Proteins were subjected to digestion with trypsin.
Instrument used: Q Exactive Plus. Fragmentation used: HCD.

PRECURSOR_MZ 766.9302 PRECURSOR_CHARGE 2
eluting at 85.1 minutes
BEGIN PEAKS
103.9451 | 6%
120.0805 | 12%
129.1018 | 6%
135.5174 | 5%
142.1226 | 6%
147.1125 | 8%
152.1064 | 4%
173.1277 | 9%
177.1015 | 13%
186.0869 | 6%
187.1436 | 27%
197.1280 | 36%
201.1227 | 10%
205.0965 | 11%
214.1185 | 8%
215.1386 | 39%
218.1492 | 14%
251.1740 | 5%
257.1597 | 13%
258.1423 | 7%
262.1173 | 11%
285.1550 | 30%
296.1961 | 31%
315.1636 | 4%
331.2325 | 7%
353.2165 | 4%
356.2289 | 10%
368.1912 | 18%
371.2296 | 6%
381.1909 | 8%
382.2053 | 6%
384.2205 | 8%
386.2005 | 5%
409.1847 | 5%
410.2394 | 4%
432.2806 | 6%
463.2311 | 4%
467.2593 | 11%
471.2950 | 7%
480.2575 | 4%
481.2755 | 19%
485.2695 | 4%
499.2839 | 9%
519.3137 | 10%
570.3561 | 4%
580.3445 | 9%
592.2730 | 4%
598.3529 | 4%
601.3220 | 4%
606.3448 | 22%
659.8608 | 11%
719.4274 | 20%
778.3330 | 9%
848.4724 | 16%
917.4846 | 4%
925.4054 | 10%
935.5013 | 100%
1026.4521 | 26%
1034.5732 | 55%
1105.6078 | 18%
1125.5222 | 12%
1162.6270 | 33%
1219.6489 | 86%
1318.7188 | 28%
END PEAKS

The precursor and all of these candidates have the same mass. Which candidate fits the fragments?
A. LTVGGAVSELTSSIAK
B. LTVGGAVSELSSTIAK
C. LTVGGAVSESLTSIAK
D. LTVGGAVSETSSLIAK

B, namely LTVGGAVSELSSTIAK. Matching the b and y ions to the spectrum gives 17 for A, 19 for B, 17 for C and 16 for D.

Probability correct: 99%
Ion assignments: y1-H2O at 129.1018; y1 at 147.1125; int. GGA at 186.0869; a2 at 187.1436; b2-H2O at 197.1280; y2-NH3 at 201.1227; int. VGG at 214.1185; b2 at 215.1386; y2 at 218.1492; int. TVG at 258.1423; int. VGGA at 285.1550; b3-H2O at 296.1961; int. TVGG at 315.1636; y3 at 331.2325; b4-H2O at 353.2165; b4 at 371.2296; b5-H2O at 410.2394; y4 at 432.2806; a6 at 471.2950; b6-H2O at 481.2755; b6 at 499.2839; y5 at 519.3137; a7 at 570.3561; b7-H2O at 580.3445; b7 at 598.3529; y13-H2O²⁺ at 601.3220; y6 at 606.3448; y14²⁺ at 659.8608; y7 at 719.4274; y8 at 848.4724; y9-H2O at 917.4846; y9 at 935.5013; y10 at 1034.5732; y11 at 1105.6078; y12 at 1162.6270; y13 at 1219.6489; y14 at 1318.7188
Further peaks fit a co-eluting peptide: GFGFVTFADENAMK/2 at m/z 767.36, with b2 at 205.0965; b3 at 262.1173; b4 at 409.1847; y4 at 463.2311; y5 at 592.2730; y7 at 778.3330; y8 at 925.4054; y9 at 1026.4521; y10 at 1125.5222